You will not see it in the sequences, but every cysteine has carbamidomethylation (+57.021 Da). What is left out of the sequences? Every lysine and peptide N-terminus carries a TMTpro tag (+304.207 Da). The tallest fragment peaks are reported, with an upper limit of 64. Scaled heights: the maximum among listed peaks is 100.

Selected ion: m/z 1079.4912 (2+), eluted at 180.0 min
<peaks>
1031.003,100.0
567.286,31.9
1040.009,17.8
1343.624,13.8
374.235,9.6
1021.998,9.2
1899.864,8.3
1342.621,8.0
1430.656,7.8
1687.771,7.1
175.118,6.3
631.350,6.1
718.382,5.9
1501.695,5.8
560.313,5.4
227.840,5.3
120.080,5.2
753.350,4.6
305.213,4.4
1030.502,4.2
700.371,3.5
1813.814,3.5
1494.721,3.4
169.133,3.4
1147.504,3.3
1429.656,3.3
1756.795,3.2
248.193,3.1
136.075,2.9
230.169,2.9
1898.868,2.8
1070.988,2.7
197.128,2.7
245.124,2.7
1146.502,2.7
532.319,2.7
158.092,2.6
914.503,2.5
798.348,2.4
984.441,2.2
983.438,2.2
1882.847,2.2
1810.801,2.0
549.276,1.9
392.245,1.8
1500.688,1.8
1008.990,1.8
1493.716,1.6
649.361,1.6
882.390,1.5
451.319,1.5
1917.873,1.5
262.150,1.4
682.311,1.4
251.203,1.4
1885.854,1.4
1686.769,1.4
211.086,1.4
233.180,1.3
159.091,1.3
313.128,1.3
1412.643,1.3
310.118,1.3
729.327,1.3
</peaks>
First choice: S(ph)WASPVYTEADGTFSR
Estimated confidence: 99%
Could also be: -
Molecular formula: C87[13C]7H138N21[15N]2O33P
Monoisotopic mass: 2156.9741 Da
Precursor mass error: -2.9 ppm
Intensity explained: 34%
Bonds covered: 12 of 15
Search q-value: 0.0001
Source protein: Isoform 3 of LIM domain only protein 7 (LMO7, Q8WWI1-3)
Protein positions: 342-357
Neutral mass: 2156.968 Da
Fragment matches: immonium F (120.080); immonium Y (136.075); y1-NH3 (158.092); immonium W (159.091); y1 (175.118); y2-NH3 (245.124); y2 (262.150); whole tag (305.213); y5-H2O (549.276); b2-H3PO4 (560.313); y5 (567.286); b3-H3PO4 (631.350); y6 (682.311); b4-H3PO4 (718.382); b3 (729.327); y7 (753.350); b4-H2O (798.348); y8 (882.390); b6-H3PO4 (914.503); y9 (983.438); y9+i (984.441); parent-H3PO4²⁺ (1030.502); y10 (1146.502); y10+i (1147.504); y12 (1342.621); y13 (1429.656); b11-H3PO4 (1493.716); y14 (1500.688); y15 (1686.769)

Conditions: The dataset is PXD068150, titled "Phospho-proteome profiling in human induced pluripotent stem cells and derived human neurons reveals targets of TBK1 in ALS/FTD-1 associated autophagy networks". Source species: Homo sapiens. Recorded for this sample: method: TMTpro 18-plex, Orbitrap HCD MS2. Peptides were generated by digestion with trypsin. Fragmentation: HCD.